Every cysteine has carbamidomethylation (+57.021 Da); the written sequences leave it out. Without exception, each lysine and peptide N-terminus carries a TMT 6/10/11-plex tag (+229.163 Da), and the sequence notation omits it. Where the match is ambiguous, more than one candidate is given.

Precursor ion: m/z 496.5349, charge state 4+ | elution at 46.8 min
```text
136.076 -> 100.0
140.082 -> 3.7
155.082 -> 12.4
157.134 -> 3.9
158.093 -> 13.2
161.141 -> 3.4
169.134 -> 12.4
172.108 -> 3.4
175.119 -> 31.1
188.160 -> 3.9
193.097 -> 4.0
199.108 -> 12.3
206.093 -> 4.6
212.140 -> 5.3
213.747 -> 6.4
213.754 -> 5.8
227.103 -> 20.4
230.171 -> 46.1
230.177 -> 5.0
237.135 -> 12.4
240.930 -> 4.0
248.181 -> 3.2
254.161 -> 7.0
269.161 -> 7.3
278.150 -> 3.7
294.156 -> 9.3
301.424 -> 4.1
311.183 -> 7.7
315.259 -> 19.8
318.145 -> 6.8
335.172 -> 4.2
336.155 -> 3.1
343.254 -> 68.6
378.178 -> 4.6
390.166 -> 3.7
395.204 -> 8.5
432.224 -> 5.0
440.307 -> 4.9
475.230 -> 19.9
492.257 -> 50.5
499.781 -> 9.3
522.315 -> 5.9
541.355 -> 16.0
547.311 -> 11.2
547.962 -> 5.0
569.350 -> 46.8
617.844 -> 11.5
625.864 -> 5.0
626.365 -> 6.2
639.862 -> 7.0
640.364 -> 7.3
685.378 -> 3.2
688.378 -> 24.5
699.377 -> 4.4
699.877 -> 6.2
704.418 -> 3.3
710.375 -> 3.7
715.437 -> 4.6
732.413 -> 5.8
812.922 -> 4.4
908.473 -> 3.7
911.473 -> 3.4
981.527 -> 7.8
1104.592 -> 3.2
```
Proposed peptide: LPEYPRPGRPVPGYR 0.99
Modified residues: only the fixed ones | Theoretical neutral mass: 1982.1053 Da | Precursor mass error: +2.6 ppm | Matched intensity: 77% | Bond coverage: 9 of 14 | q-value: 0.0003 | Protein match: Contactin-associated protein 1 (Cntnap1, O54991) | Location: 1060-1074 | Protein's organism: Mus musculus | Residues whose order the peaks leave open: P5-R6, P7-R9, P10-V11, G13-Y14
Ions assigned:
136.08 imm(Y)
343.25 b1
492.26 y4
569.35 b3
230.17 tag ion
175.12 y1
688.38 y6
227.10 internal PE
475.23 y4-NH3
315.26 a1
541.36 a3
158.09 y1-NH3
155.08 internal PG
199.11 internal PE-CO
617.84 y11-NH3^2
499.78 y9^2
395.20 y3
981.53 y9-NH3
311.18 internal RPG
640.36 b9-NH3^2+i
639.86 b9-NH3^2
254.16 internal PR
318.15 internal PGY
699.88 y12-NH3^2+i
732.41 b4
440.31 b2
378.18 y3-NH3
699.38 y12-NH3^2
390.17 internal PEY
704.42 a4

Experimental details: The sample is from Mus musculus. Proteolytic enzyme: trypsin. Instrument = Q Exactive HF; fragmentation = HCD.